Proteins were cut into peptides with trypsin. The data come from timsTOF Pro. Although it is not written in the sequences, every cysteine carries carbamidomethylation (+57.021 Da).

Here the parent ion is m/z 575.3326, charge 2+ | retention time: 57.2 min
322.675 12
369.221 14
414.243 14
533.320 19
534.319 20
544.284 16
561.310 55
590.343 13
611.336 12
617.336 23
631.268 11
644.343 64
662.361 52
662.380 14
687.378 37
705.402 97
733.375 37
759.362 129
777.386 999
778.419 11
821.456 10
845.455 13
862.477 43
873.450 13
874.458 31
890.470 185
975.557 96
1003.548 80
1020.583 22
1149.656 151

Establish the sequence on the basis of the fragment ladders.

The precursor appears at m/z 575.3326 with charge 2+; its neutral mass is 1148.651 Da.

b series, reading in from the N-terminus, initial value a proton (1.007):
b? 414.243: +413.236 = an unresolved gap
b? 561.310: +147.067 = F
b? 662.361: +101.051 = T
b? 777.386: +115.025 = D
b? 890.470: +113.084 = L/I
b? 1003.548: +113.078 = L/I
Subtract the last b ion from the whole peptide (MH+, less water): 128.10 = K

From these steps alone: <413.236>FTDLLK. Any L could be I.

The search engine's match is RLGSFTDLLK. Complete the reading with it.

Gap 413.236 -> RLGS (413.239)
Whole peptide: calculated 1148.655 Da, measured 1148.651.

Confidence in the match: very high
Annotated peaks: b6-H2O++ 322.68, b4 414.24, a5 533.32, b5-NH3 544.28, b5 561.31, b6-H2O 644.34, b6 662.36, b7 777.39, a8 862.48, b8-NH3 873.45, b8 890.47, y9-H2O 975.56, b9 1003.55, prec 1149.66